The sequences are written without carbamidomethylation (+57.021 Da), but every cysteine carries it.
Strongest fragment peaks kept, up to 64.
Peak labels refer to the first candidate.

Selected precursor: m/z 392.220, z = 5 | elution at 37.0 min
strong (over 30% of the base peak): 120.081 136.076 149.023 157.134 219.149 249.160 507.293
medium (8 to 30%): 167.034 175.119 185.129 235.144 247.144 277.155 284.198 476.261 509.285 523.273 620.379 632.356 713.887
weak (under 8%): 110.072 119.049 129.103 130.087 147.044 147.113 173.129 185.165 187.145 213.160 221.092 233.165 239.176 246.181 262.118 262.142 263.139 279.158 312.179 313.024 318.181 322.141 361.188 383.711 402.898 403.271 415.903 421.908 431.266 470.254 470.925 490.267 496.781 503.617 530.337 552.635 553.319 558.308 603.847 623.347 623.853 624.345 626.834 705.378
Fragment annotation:
y1: 175.12
y2: 312.18
y4: 523.27
y4^2: 262.14
y8^2: 496.78
y9^2: 553.32
y10^2: 603.85
y10^3: 402.90
y11^2: 632.36
y11^3: 421.91
y12^2: 713.89
y12^3: 476.26
y13^3: 509.29
y14^3: 558.31
b2: 185.13
b3: 284.20
b4: 431.27
b5: 530.34
y11-18^2: 623.35
y12-17^2: 705.38
a2: 157.13
a4: 403.27
int LV-28: 185.17
int LV: 213.16
int VF-28: 219.15
int YG: 221.09
int VY-28: 235.14
int VF: 247.14
int VY: 263.14
int YGT: 322.14
immonium H: 110.07
immonium F: 120.08
immonium Y: 136.08
y11-18^2 isotope: 623.85
Peptide matches:
- ALVFVYGTLKRGQPNHR via the M+1 peak | probable, 90%
PTMs: none
Chemical formula: C89H142N28O22
Calculated monoisotopic mass: 1955.0853 Da
Residues whose order the peaks leave open: A1-L2, K10-Q13, P14-N15

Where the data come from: The sample material stems from Homo sapiens. The proteins were cleaved with trypsin. Method used for fragmentation: HCD.